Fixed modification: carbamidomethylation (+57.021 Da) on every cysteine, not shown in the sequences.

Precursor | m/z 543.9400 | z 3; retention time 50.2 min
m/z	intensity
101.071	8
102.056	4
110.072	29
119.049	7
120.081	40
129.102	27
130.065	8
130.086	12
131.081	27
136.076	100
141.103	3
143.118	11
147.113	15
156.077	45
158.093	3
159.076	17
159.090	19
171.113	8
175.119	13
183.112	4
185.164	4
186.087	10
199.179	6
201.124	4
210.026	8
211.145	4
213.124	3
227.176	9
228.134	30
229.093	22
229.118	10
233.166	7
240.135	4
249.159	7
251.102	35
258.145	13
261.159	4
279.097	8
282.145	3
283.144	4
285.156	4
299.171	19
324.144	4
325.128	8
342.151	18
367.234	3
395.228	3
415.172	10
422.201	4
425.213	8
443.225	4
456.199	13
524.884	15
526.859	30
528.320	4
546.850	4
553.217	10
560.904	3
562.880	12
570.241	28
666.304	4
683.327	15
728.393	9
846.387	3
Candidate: SAVQGLLN(deam)YINNWH
Probability: 0.95
Alternatives: none found
Modified residues: deamidation on N8 | Formula: C74H108N20O22 | Theoretical neutral mass: 1628.7947 Da | Matched intensity: 65% | From protein: Izumo sperm-egg fusion protein 4 (IZUMO4, Q1ZYL8) | Location: 165-178 | Taxon: Homo sapiens | Observed mass: 1628.798 Da
Peak labels:
101.071	8	imm(Q)
102.056	4	?
110.072	29	imm(H)
119.049	7	?
120.081	40	?
129.102	27	?
130.065	8	?
130.086	12	?
131.081	27	a2+
136.076	100	imm(Y)
141.103	3	?
143.118	11	internal-AV-CO
147.113	15	?
156.077	45	y1+
158.093	3	internal-QG-CO
159.076	17	b2+
159.090	19	imm(W)
171.113	8	internal-AV
175.119	13	?
183.112	4	?
185.164	4	?
186.087	10	internal-QG
199.179	6	internal-LL-CO
201.124	4	internal-LN(deam)-CO
210.026	8	?
211.145	4	?
213.124	3	?
227.176	9	internal-LL
228.134	30	internal-VQ
229.093	22	internal-NN
229.118	10	internal-LN(deam)
233.166	7	?
240.135	4	b3-H2O+
249.159	7	?
251.102	35	internal-N(deam)Y-CO
258.145	13	b3+
261.159	4	?
279.097	8	internal-N(deam)Y
282.145	3	?
283.144	4	?
285.156	4	internal-VQG
299.171	19	internal-AVQ
324.144	4	y2-H2O+
325.128	8	?
342.151	18	?
367.234	3	?
395.228	3	?
415.172	10	internal-NNW
422.201	4	?
425.213	8	b5-H2O+
443.225	4	b5+
456.199	13	y3+
524.884	15	?
526.859	30	?
528.320	4	?
546.850	4	?
553.217	10	y4-NH3+
560.904	3	?
562.880	12	?
570.241	28	y4+
666.304	4	y5-NH3+
683.327	15	y5+
728.393	9	?
846.387	3	y6+

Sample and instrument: Species: Homo sapiens. Recorded for this sample: material: ejaculated spermatozoa. Note that fragmentation was by HCD.